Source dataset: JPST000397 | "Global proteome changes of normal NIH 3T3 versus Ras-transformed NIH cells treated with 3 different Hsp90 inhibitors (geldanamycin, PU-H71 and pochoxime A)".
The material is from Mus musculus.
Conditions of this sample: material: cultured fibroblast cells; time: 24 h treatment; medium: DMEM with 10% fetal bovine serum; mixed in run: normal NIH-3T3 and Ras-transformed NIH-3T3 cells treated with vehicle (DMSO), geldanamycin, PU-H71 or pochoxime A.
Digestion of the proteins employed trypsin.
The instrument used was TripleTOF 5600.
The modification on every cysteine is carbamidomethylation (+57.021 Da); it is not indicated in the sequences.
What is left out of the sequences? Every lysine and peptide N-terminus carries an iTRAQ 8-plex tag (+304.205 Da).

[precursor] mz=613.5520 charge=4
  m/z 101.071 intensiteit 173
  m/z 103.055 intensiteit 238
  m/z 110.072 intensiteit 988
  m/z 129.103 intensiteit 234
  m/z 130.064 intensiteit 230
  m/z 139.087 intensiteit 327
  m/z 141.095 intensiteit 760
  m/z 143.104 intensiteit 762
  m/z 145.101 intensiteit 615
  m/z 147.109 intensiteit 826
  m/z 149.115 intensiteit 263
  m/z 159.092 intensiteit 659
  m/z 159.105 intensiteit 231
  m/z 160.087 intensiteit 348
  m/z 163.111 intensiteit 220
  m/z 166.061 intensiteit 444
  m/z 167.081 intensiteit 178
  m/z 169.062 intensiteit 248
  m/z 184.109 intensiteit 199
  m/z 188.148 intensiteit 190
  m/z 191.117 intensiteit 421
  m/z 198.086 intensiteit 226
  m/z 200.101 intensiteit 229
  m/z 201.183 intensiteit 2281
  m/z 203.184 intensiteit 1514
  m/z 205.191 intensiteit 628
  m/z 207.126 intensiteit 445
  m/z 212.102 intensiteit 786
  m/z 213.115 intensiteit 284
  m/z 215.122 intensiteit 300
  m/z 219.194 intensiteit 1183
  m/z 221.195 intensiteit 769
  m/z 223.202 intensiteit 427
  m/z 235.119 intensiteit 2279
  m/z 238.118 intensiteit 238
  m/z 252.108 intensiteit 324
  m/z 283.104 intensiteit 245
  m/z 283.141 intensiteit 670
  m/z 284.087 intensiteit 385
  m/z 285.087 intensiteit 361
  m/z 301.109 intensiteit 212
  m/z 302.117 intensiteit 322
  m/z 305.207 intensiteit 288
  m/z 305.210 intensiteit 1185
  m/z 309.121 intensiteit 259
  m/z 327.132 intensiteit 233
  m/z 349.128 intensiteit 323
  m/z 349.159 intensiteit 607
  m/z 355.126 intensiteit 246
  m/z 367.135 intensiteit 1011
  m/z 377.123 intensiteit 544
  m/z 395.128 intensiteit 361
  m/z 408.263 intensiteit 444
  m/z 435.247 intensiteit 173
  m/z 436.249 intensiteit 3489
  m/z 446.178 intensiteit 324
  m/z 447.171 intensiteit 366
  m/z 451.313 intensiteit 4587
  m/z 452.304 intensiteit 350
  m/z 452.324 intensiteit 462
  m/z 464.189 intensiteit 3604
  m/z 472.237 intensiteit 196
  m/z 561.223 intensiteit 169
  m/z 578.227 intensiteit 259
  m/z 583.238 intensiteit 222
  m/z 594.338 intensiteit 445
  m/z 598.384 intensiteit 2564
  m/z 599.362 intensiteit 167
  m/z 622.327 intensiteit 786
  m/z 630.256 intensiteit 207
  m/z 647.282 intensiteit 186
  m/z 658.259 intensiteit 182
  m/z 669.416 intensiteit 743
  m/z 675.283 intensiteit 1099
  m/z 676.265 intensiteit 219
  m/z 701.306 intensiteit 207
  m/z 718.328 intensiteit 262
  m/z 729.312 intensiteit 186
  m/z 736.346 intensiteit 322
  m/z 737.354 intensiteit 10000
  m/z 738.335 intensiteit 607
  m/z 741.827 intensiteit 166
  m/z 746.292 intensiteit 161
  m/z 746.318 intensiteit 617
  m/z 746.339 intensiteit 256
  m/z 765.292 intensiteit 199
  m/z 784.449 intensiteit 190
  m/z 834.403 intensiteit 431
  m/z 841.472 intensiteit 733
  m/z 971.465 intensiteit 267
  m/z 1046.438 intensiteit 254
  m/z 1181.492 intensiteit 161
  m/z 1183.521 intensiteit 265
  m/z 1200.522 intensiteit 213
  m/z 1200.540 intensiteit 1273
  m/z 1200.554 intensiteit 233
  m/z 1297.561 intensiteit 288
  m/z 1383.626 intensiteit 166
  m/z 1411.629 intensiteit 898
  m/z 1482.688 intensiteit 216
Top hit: MWDPHNDPNAQGDAFK
Reliability: high
Close rivals: none
Chemical formula: C94[13C]14H159N29[15N]2O32S
Calculated mass: 2450.1899 Da
Precursor error: -4.5 ppm
Share of listed intensity explained: 62%
Bond coverage: 14 of 15
Protein match: U1 small nuclear ribonucleoprotein 70 kDa (Snrnp70, Q62376)
Position in protein: 88-103
Organism: Mus musculus
Order not fixed by the main ion series: N6-D7
Assignments: 451.313 = y1 +K; 598.384 = y2 +F; 669.416 = y3 +A; 784.449 = y4 +D; 841.472 = y5 +G; 436.249 = b1 +M; 622.327 = b2 +W; 737.354 = b3 +D; 834.403 = b4 +P; 971.465 = b5 +H; 1200.540 = b7 +ND; 1297.561 = b8 +P; 1411.629 = b9 +N; 1482.688 = b10 +A; 741.827 = b10^2; 1183.521 = b7-NH3; 408.263 = a1; 594.338 = a2; 1383.626 = a9; 200.101 = internal AQ; 212.102 = internal PN; 235.119 = internal PH; 252.108 = internal HN; 283.141 = internal PNA; 349.159 = internal PHN; 367.135 = internal HND; 464.189 = internal DPHN; 675.283 = internal PHNDPN; 101.071 = imm Q; 110.072 = imm H; 159.092 = imm W; 305.210 = intact tag